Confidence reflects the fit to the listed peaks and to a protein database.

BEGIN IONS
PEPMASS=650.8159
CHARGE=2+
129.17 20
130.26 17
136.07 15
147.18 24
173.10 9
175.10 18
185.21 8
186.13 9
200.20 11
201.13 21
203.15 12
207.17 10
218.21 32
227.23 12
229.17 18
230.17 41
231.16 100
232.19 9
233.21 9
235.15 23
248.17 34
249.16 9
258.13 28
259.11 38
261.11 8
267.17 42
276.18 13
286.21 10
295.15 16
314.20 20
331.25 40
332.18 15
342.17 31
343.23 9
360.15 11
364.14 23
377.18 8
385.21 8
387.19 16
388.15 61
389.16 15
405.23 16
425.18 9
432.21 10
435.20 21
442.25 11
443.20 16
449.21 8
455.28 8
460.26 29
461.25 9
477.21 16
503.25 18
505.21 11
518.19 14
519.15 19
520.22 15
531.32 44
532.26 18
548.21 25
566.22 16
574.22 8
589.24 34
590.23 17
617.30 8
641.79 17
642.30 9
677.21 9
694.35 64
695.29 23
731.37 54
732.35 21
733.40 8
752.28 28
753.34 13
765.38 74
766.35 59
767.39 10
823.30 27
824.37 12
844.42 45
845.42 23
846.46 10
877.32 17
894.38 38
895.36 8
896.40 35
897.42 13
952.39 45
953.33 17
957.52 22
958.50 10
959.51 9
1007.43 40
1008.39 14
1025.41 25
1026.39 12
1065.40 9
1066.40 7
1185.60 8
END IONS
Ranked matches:
1. QFEMAYAELAK (99%)
Modified residues: none | Calculated mass: 1299.6169 Da | Mass error: +0.2 ppm | Intensity explained: 47% | Bonds covered: 9 of 10 | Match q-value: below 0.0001 | Source protein: 5-methyltetrahydropteroyltriglutamate--homocysteine methyltransferase (metE, Q117R7) | Location: 216-226 | Organism: Trichodesmium erythraeum | Neutral mass: 1299.617 Da | Residues the ladder does not order: Q1-F2
Matched peaks:
ion	m/z
Imm-Y	136.07
y1	147.18
y2-17	201.13
y2	218.21
a2	248.17
b2-18	258.13
b2-17	259.11
b2	276.18
y3-17	314.20
y3	331.25
a3	377.18
b3-18	387.19
b3-17	388.15
b3-17 isotope	389.16
b3	405.23
y4-18	442.25
y4-17	443.20
y8^2+	449.21
y4	460.26
y4 isotope	461.25
b4-18	518.19
b4-17	519.15
y5	531.32
y5 isotope	532.26
b5-18	589.24
p-18^2+	641.79
y6	694.35
y6 isotope	695.29
b6-18	752.28
b6-18 isotope	753.34
y7	765.38
b7-18	823.30
b7-18 isotope	824.37
y8	896.40
y8 isotope	897.42
b8-18	952.39
y9	1025.41
y9 isotope	1026.39
b9-18	1065.40

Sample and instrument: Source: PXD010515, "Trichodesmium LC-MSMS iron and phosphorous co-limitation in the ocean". This sample is of Trichodesmium erythraeum IMS101 origin. Recorded for this sample: strain: IMS101. The enzyme used for digestion was trypsin. Instrument for these spectra: Orbitrap Fusion. Fragment masses are of low resolution, good to about 0.5 m/z.